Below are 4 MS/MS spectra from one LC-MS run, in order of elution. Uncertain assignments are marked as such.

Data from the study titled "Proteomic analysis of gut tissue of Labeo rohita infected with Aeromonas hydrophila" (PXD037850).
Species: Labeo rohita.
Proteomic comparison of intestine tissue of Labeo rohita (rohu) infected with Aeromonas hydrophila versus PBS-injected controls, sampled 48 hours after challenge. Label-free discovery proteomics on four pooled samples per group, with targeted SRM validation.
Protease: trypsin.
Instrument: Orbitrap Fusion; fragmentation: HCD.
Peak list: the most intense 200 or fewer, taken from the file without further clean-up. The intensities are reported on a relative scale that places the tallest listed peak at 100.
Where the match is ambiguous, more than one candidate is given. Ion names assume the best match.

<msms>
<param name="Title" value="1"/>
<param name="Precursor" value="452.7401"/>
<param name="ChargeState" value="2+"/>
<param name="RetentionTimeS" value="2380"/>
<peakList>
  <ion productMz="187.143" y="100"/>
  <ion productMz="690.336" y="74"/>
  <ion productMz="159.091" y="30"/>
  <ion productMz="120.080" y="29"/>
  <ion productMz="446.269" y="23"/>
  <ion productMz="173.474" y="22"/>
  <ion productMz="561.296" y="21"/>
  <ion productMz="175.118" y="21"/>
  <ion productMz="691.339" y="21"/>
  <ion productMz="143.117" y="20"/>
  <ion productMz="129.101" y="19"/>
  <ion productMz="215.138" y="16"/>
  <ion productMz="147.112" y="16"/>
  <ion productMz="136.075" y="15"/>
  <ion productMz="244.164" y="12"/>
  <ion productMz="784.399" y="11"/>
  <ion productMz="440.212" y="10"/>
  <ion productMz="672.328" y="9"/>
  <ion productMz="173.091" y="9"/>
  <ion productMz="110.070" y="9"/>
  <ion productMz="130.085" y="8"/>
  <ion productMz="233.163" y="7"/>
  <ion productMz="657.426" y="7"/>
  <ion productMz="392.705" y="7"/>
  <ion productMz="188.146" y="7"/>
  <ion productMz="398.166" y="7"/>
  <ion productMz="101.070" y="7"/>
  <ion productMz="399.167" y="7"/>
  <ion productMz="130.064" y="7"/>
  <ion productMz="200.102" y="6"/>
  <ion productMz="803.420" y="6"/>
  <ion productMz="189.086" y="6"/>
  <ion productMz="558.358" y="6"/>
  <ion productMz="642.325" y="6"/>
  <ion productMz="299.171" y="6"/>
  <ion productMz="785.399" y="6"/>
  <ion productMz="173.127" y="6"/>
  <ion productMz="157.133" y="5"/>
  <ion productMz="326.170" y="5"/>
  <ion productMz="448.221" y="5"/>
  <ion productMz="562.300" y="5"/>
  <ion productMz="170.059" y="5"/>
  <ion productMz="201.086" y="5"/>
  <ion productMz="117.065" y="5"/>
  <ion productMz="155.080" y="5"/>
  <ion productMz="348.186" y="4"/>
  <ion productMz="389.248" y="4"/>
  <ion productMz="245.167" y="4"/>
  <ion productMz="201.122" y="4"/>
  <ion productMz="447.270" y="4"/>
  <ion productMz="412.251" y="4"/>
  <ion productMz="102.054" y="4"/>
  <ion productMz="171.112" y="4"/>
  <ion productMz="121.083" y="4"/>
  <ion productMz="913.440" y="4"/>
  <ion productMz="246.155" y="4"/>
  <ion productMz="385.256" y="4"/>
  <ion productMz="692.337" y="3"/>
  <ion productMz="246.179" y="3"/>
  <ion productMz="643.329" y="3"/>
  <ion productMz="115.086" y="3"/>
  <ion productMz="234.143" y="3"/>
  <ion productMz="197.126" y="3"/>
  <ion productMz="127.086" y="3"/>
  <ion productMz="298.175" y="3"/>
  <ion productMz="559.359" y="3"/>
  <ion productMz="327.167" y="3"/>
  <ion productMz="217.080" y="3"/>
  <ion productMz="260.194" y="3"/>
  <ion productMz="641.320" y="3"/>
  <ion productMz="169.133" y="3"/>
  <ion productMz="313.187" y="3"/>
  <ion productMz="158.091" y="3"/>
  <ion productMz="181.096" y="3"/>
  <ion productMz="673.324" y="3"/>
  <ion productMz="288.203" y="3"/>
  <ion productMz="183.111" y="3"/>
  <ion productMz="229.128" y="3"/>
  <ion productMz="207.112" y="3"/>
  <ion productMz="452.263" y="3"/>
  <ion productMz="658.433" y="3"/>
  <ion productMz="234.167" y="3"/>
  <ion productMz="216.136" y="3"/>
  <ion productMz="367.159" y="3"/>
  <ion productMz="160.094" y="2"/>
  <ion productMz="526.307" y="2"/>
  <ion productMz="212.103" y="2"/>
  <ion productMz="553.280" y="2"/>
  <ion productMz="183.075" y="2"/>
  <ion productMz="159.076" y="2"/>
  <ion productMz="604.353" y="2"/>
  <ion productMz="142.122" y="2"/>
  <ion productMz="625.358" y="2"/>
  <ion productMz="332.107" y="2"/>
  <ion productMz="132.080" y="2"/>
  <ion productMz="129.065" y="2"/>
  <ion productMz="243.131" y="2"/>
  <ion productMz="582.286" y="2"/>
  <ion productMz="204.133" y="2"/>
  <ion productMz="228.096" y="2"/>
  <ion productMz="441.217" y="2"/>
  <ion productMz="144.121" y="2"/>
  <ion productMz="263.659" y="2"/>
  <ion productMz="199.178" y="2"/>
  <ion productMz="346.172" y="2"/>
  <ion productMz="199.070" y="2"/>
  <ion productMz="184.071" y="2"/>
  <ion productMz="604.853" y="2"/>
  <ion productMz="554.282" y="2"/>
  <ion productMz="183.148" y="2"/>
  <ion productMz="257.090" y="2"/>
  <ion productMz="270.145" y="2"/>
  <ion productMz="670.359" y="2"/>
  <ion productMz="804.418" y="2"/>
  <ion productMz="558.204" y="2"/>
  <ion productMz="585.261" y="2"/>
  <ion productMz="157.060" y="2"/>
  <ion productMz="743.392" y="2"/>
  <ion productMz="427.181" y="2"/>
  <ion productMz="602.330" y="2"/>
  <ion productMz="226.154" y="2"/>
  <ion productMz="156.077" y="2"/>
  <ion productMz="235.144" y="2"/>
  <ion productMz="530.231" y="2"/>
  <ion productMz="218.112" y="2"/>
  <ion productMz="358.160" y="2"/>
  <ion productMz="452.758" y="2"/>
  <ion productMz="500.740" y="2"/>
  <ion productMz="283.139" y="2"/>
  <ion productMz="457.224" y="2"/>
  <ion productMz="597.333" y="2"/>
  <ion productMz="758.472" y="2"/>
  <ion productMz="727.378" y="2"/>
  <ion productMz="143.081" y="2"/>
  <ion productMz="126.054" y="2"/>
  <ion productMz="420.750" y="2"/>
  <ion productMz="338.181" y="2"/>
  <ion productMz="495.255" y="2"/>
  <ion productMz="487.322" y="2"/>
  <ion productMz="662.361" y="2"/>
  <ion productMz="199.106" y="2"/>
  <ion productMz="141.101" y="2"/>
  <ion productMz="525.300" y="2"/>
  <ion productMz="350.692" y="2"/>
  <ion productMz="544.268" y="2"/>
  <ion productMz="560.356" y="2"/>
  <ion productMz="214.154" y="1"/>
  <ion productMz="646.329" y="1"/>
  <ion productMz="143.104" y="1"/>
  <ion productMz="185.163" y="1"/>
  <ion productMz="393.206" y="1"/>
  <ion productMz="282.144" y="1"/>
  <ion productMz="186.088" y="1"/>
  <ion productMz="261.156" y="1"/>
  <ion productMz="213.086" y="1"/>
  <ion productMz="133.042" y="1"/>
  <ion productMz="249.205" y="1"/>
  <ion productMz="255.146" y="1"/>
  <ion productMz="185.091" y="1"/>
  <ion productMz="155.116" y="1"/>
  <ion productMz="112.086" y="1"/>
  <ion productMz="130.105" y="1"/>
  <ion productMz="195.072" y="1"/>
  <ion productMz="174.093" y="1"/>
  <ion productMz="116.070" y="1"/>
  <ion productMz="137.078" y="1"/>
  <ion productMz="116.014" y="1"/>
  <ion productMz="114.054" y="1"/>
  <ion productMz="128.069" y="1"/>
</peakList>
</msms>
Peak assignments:
ion	m/z
y1 +R	175.118
y2 +A	246.155
y4 +SL	446.269
y5 +D	561.296
y6 +E	690.336
y7 +L	803.420
b2 +TL	215.138
y1-NH3	158.091
y2-NH3	229.128
y5-NH3	544.268
y6-H2O	672.328
b2-H2O	197.126
b3-H2O	326.170
a2	187.143
EDS internal	332.107
LED internal	358.160
imm E	102.054
imm R-NH3	112.086
a2 M+1	188.146
y4 M+1	447.270
y5 M+1	562.300
y6 M+1	691.339
y6 M+2	692.337
y7 M+1	804.418
ID: TLEDSLAR
Estimated confidence: 0.95
Mods: none
Residues whose order the peaks leave open: S5-L6
Likely also present: GLWSEGGGSHTIR, 3+, precursor 452.89. Ions: b2 171.112, y2 288.203, y3 389.248, y4 526.307, y6 670.359, y7 727.378, y8 784.399, y9 913.440

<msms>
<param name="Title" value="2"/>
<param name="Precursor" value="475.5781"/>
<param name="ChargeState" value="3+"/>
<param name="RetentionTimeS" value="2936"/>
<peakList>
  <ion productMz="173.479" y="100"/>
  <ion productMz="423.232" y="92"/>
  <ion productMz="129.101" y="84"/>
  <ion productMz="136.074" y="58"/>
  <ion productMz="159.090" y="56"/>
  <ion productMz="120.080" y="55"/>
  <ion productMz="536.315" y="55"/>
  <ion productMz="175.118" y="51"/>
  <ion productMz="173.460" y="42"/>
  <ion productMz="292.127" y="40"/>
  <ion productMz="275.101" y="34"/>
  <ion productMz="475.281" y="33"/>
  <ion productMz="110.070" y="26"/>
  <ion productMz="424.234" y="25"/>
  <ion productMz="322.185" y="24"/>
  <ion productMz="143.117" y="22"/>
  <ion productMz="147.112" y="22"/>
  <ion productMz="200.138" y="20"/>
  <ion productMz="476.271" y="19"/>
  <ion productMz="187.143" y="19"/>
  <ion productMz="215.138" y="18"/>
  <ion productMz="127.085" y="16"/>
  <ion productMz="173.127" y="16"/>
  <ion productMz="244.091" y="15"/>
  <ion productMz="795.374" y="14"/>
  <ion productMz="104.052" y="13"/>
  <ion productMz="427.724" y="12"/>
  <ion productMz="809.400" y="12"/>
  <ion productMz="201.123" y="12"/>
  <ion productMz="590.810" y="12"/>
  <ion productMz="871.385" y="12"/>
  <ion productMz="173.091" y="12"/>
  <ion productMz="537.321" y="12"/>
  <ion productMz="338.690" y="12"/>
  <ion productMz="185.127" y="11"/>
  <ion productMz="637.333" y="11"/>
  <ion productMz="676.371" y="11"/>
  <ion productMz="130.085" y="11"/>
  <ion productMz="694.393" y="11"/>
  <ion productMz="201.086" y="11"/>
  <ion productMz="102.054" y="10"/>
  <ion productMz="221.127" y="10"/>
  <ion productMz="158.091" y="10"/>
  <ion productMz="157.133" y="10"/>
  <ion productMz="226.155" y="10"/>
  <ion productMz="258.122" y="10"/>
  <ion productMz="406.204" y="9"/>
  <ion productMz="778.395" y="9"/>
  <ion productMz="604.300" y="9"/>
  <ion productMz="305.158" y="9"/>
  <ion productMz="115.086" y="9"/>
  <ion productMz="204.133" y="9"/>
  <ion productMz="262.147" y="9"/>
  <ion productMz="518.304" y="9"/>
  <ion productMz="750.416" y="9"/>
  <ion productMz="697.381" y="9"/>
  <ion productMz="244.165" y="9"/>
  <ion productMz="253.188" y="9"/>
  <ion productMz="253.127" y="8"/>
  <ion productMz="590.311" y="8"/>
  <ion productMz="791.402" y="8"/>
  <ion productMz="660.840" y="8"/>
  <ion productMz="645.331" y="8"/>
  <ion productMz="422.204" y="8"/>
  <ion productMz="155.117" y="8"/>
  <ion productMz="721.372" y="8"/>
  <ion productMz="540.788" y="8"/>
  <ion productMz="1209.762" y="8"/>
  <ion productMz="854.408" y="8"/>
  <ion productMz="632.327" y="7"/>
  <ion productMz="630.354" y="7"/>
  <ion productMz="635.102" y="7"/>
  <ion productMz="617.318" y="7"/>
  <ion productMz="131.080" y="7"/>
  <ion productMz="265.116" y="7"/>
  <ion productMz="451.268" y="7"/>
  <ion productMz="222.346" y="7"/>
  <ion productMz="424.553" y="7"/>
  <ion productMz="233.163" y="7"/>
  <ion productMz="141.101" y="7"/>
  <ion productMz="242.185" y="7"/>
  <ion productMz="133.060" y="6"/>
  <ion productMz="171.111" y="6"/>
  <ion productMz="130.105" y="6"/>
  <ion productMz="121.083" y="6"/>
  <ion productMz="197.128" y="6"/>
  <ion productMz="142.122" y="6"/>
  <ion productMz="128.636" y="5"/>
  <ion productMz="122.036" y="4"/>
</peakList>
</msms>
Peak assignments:
ion	m/z
y1 +R	175.118
y2 +F	322.185
y3 +T	423.232
y4 +L	536.315
b2 +IK	242.185
y1-NH3	158.091
y2-NH3	305.158
y3-NH3	406.204
y4-H2O	518.304
y6-H2O	676.371
y6-H2O++	338.690
y7-H2O	791.402
b8-H2O	871.385
imm E	102.054
imm M	104.052
imm F	120.080
imm F M+1	121.083
y3 M+1	424.234
y4 M+1	537.321
ID: IKNEMDGTLTFR
Estimated confidence: 0.98
Mods: none
Residues whose order the peaks leave open: I1-K2, N3-T8

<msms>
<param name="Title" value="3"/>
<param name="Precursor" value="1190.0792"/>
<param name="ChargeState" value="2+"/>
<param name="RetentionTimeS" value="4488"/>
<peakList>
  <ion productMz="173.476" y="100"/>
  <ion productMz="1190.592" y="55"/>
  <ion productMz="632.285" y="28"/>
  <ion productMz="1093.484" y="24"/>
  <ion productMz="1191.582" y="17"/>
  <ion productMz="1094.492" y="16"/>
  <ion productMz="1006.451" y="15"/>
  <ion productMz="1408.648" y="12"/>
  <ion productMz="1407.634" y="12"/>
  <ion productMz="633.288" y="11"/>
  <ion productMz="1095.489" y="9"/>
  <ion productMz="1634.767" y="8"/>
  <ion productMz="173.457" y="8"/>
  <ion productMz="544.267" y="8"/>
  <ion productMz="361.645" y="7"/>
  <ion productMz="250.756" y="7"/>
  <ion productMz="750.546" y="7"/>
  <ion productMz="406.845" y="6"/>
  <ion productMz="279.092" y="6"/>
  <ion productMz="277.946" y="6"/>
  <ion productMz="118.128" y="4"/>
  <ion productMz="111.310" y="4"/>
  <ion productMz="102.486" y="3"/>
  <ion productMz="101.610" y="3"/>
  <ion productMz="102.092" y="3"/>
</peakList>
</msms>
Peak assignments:
ion	m/z
y9	1006.451
y10 +S	1093.484
y13 +TNV	1407.634
y15 +QV	1634.767
b6	632.285
b6 M+1	633.288
y10 M+1	1094.492
y10 M+2	1095.489
y13 M+1	1408.648
ID: [Acetyl]-TSSTNVIQVTNVSPSSTAEQMR
Estimated confidence: 0.60

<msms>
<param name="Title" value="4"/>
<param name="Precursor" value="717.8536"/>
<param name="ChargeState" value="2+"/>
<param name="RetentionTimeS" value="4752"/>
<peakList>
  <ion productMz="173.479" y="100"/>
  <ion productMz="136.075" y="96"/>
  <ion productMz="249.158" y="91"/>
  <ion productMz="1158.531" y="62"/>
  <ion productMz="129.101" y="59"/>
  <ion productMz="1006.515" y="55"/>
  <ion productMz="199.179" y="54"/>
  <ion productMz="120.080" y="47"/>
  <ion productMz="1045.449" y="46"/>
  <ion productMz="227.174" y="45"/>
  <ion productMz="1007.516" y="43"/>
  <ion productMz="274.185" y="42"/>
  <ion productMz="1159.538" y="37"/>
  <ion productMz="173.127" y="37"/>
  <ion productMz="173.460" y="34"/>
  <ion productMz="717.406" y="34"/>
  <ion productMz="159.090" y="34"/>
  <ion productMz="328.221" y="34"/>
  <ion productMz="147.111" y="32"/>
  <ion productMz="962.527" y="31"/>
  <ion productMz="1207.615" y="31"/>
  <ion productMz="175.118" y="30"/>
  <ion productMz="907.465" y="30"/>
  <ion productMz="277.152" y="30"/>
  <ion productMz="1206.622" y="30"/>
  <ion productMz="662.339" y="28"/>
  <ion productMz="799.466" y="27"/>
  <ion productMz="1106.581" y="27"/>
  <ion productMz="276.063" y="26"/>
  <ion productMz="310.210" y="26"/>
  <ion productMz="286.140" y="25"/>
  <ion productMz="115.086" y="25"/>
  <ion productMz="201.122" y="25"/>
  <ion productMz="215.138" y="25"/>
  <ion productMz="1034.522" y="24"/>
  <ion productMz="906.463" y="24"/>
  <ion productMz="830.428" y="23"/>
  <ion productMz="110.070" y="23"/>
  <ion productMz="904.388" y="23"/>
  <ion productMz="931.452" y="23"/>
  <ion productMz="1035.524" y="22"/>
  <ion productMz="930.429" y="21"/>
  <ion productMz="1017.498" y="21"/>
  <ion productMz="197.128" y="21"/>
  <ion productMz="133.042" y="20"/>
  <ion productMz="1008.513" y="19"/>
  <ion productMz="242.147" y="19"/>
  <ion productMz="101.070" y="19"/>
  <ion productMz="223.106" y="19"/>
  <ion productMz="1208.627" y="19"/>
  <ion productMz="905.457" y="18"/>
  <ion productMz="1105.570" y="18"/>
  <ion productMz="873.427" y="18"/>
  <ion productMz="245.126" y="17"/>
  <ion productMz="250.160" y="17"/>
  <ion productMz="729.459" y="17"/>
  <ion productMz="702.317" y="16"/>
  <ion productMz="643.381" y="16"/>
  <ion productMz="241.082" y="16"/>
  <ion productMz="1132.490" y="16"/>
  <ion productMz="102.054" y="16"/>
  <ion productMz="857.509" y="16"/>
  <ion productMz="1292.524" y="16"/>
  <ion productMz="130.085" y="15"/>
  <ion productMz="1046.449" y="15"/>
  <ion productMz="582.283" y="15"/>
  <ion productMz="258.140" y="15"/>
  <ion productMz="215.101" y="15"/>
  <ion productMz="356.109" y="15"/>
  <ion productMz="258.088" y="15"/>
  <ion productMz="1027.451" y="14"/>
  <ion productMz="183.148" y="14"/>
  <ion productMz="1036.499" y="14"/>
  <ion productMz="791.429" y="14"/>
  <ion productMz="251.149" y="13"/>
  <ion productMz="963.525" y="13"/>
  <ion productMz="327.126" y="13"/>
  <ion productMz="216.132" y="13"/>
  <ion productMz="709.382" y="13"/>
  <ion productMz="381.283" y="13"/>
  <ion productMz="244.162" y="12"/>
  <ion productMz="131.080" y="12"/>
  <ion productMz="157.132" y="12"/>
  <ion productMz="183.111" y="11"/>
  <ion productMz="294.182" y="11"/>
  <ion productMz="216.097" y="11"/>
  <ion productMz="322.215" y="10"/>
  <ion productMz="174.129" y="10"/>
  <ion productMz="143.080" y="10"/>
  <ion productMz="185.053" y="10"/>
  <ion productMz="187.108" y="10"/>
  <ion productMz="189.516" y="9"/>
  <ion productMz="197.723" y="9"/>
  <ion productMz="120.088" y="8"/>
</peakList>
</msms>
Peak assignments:
ion	m/z
y1 +R	175.118
y2 +V	274.185
y8	930.429
y9 +D	1045.449
y10 +L	1158.531
b2 +YI	277.152
a2	249.158
LDG internal	286.140
imm F	120.080
imm Y	136.075
a2 M+1	250.160
y9 M+1	1046.449
y10 M+1	1159.538
ID: YILDGSSYFDVR
Estimated confidence: 0.70